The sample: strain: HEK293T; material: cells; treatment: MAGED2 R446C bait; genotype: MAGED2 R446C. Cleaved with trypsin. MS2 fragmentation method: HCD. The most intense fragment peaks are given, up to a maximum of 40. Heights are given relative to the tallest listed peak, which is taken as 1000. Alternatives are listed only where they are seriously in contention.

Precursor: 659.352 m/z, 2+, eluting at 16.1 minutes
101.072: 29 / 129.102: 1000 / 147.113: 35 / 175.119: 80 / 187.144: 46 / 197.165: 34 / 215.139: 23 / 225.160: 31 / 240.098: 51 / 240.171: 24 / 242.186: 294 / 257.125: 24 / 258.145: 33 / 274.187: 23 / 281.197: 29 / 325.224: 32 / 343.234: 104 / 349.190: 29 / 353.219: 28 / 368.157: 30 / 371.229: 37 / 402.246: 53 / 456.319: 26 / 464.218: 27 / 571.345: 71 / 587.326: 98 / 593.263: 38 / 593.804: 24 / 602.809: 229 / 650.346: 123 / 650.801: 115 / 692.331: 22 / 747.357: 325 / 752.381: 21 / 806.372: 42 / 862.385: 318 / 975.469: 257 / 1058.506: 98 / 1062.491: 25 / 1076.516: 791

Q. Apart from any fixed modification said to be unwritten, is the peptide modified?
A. Yes, the peptide has carbamidomethylation on C6.

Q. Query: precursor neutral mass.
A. Result 1316.689 Da; calc: (m/z − 1.00728) × 2.

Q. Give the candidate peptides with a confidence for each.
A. LKTLDC(cam)GQGAVR
How sure: confident, 99%

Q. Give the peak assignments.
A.
imm(Q) 101.072
y1 175.119
internal-TL-28 187.144
internal-TL 215.139
b2-17 225.160
b2 242.186
internal-QGA 257.125
y2 274.187
b3-18 325.224
b3 343.234
y4 402.246
b4 456.319
b5 571.345
y6 587.326
y11-18(2+) 593.804
y11(2+) 602.809
precursor-18(2+) 650.346
y7 747.357
y8 862.385
y9 975.469
y10-18 1058.506
y10 1076.516

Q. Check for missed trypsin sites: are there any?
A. 1, after K2.

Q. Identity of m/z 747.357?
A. Ion: y7. m/z: 747.357. Corresponds to the last 7 residues (CGQGAVR), charge 1+.

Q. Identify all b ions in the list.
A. b2, b3, b4 and b5.

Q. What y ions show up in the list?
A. y1, y2, y4, y6, y7, y8, y9, y10 and y11.